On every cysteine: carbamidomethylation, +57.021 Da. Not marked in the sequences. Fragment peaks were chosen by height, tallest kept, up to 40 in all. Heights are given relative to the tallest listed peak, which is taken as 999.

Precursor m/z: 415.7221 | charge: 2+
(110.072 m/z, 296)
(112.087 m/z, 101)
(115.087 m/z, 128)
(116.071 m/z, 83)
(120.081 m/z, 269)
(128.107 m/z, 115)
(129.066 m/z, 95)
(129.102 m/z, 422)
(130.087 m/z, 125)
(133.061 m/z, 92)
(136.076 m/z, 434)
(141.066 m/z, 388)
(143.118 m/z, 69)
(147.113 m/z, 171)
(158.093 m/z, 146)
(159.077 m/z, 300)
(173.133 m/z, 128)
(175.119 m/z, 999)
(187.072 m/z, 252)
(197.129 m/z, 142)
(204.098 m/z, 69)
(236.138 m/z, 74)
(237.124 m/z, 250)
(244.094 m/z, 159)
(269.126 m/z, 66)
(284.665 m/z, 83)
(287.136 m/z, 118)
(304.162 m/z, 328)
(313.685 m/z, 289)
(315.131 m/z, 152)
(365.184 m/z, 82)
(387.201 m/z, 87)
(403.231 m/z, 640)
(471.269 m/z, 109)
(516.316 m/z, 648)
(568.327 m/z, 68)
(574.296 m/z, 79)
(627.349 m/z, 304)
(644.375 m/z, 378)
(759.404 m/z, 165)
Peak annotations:
175.119 → y1
304.162 → y2
403.231 → y3
516.316 → y4
644.375 → y5
759.404 → y6
187.072 → b2
315.131 → b3
158.093 → y1-NH3
627.349 → y5-NH3
313.685 → y5-H2O²⁺
159.077 → a2
287.136 → a3
244.094 → DQ internal
112.087 → Imm-R-NH3
Proposed sequence: ADQLVER 99%
Calculated monoisotopic mass: 829.4294 Da | Precursor error: +0.3 ppm | Explained intensity: 56% | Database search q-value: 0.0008 | Protein: Dystonin (DST, Q03001) | Residues: 1264-1270 | Residues the ladder does not order: none

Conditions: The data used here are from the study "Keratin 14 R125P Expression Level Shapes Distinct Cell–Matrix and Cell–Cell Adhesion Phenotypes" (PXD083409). The sample material stems from Homo sapiens. Sample conditions: material: integrin adhesion complexes from keratinocytes; time: 72 h culture; extract: DTBP-crosslinked integrin adhesion complex isolation, in-gel trypsin digestion. Proteins were subjected to digestion with trypsin. The peptides were measured on Q Exactive HF.